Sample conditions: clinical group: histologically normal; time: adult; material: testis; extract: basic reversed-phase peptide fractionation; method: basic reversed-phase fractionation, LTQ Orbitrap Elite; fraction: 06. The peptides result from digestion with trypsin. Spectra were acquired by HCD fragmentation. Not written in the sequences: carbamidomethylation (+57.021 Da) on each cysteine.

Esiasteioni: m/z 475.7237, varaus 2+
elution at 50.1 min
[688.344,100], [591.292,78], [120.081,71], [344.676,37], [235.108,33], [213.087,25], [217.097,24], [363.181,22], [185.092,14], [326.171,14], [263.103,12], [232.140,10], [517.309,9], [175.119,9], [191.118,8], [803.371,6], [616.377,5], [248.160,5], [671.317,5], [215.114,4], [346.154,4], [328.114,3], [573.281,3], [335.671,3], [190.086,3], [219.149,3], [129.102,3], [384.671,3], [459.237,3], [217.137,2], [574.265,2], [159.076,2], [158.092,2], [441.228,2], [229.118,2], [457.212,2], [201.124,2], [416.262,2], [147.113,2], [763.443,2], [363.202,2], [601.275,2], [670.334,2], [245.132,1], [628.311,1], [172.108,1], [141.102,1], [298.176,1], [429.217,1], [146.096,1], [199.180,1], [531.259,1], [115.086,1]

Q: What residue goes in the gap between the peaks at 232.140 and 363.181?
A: A difference of 131.041 is observed; it matches methionine (M), residue mass 131.040.

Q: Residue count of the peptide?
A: Residues: 8.

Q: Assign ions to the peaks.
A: 175.119: y1 | 232.140: y2 | 363.181: y3 | 591.292: y5 | 688.344: y6 | 344.676: y6++ | 803.371: y7 | 263.103: b2 | 158.092: y1-NH3 | 215.114: y2-NH3 | 346.154: y3-NH3 | 459.237: y4-NH3 | 573.281: y5-H2O | 574.265: y5-NH3 | 670.334: y6-H2O | 671.317: y6-NH3 | 335.671: y6-H2O++ | 235.108: a2 | 185.092: internal DP-CO | 201.124: internal DL-CO | 213.087: internal DP | 217.137: internal LM-CO | 229.118: internal DL | 245.132: internal LM | 326.171: internal PDL | 328.114: internal DPD | 457.212: internal PDLM | 120.081: imm(F)

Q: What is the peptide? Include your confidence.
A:
- FDPDLMGR (99%)

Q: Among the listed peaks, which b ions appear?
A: b2.

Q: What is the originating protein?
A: Nuclear RNA export factor 2 (NXF2, Q9GZY0), residues 239 to 246; the same sequence is also encoded elsewhere (other genes: 1).

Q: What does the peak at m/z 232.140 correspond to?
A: That peak, m/z 232.140, is y2: the last 2 residues (GR), charge 1+.

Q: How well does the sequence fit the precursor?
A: Compared with the calculated m/z (475.7237), the error amounts to +0.1 ppm.